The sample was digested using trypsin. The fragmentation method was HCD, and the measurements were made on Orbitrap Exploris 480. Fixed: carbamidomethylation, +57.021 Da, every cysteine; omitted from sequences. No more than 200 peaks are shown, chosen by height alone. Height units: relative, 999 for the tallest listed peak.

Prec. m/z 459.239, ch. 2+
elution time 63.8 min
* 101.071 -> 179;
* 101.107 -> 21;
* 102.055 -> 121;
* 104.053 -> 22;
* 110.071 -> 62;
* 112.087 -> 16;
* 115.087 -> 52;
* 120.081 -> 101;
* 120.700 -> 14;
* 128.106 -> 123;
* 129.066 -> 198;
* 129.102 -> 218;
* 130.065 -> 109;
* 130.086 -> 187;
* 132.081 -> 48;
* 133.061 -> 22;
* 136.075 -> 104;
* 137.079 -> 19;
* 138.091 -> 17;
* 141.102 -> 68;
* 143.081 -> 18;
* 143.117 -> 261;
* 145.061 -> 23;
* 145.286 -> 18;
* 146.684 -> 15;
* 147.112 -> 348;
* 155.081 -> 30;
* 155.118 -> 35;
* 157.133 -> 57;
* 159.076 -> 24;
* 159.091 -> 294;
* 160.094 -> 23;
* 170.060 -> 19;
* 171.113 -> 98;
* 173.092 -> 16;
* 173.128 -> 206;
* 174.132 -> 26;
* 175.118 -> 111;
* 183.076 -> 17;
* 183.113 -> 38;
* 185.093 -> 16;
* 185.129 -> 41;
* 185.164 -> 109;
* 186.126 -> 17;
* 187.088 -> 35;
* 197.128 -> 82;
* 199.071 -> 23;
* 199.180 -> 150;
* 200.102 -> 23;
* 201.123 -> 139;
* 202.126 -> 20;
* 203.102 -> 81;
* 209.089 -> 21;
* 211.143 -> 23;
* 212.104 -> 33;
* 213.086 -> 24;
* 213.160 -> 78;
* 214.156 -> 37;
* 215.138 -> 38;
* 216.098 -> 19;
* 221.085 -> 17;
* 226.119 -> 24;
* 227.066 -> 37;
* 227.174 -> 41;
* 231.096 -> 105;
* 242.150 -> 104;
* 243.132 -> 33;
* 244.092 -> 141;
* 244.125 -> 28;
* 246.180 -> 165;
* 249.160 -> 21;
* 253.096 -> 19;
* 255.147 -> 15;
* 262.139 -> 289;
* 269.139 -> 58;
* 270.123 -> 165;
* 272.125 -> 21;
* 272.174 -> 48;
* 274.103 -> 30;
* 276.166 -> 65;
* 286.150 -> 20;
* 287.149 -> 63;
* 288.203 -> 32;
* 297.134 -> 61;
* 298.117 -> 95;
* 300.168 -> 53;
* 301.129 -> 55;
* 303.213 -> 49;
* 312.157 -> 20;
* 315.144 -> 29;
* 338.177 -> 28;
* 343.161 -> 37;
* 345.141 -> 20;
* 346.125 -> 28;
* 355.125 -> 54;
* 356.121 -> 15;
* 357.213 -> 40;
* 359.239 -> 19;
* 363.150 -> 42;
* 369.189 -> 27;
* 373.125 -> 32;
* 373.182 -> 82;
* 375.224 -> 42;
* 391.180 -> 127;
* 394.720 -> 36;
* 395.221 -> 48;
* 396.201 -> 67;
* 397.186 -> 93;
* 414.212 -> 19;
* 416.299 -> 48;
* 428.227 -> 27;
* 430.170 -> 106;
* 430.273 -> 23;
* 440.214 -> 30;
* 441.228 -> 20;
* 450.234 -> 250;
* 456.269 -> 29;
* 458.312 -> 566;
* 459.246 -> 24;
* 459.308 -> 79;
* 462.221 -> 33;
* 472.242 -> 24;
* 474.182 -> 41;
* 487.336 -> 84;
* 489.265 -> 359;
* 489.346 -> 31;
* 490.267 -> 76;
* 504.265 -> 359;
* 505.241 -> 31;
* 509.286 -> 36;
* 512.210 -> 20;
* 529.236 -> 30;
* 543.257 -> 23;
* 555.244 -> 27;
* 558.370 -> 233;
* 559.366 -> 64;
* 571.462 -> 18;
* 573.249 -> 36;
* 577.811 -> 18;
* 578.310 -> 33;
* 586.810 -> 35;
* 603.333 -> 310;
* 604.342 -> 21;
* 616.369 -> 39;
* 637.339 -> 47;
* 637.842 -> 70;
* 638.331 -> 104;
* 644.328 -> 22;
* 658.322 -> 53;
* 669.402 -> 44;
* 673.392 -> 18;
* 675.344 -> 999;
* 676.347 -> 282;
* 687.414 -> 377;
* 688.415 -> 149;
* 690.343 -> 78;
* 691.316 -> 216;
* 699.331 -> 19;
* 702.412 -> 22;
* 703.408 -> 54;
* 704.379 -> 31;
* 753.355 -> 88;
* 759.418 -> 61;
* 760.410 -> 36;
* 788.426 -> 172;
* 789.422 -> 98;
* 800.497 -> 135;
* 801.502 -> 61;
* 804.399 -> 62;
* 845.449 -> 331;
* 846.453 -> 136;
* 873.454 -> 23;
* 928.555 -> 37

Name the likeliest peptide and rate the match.
QWVLEDK - very high, 99%

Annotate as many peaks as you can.
101.07: a(1)
101.11: imm K
102.06: imm E
129.10: y(1)-H2O
130.09: y(1)-NH3
147.11: y(1)
159.09: imm W
160.09: imm W 13C
262.14: y(2)
287.15: a(2)
297.13: b(2)-H2O
298.12: b(2)-NH3
315.14: b(2)
391.18: y(3)
396.20: b(3)-H2O
397.19: b(3)-NH3
414.21: b(3)
450.23: prec-H2O++
504.27: y(4)
509.29: b(4)-H2O
603.33: y(5)
604.34: y(5) 13C
638.33: b(5)-H2O
753.36: b(6)-H2O
Probably mixed in: VTEDQIEAAIRK, charge 3, m/z 458.25; its peaks: b(2) 201.12, y(2) 303.21, y(3) 416.30, y(4) 487.34, y(5) 558.37, b(5) 573.25, y(6) 687.41, y(7) 800.50, y(8) 928.56